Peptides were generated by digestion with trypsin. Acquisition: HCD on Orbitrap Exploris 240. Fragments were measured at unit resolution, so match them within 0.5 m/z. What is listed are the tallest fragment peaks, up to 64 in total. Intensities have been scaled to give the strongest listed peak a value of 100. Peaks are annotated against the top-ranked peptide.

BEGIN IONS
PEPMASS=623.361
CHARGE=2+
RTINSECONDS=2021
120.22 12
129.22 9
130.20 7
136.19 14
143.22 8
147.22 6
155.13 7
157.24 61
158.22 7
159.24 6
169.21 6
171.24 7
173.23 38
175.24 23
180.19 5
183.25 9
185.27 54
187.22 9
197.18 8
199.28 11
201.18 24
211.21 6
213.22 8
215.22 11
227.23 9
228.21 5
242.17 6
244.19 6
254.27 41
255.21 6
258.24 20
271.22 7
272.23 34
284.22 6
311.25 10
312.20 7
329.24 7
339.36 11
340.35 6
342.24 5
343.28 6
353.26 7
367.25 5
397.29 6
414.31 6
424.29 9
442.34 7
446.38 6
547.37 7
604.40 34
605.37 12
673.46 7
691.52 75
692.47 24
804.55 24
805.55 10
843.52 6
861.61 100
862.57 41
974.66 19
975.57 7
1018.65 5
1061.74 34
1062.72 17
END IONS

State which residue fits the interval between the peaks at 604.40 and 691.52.
The gap amounts to 87.12; the matching residue is serine (S) at residue mass 87.03.

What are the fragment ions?
- 157.24: a2 or y1-H2O
- 175.24: y1
- 185.27: b2
- 244.19: a3
- 254.27: b3-H2O
- 271.22: y2-NH3
- 272.23: b3
- 342.24: y3-NH3
- 367.25: b4-H2O
- 414.31: a5
- 424.29: b5-H2O
- 442.34: b5
- 446.38: y4
- 547.37: y5
- 604.40: y6
- 605.37: y6 isotope
- 673.46: y7-H2O
- 691.52: y7
- 692.47: y7 isotope
- 804.55: y8
- 805.55: y8 isotope
- 843.52: y9-H2O
- 861.61: y9
- 862.57: y9 isotope
- 974.66: y10
- 975.57: y10 isotope
- 1061.74: y11
- 1062.72: y11 isotope

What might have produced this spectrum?
ALSLGLSGTSALR
Chance of being right: 0.99

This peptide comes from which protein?
Apolipophorins (LOC408961, A0A7M7SQ18), residues 813 to 825.

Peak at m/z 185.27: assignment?
Peak m/z 185.27 -> b2: the first 2 residues (AL), charge 1+.

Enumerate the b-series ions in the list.
b2, b3 and b5.

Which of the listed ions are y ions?
y1, y4, y5, y6, y7, y8, y9, y10 and y11.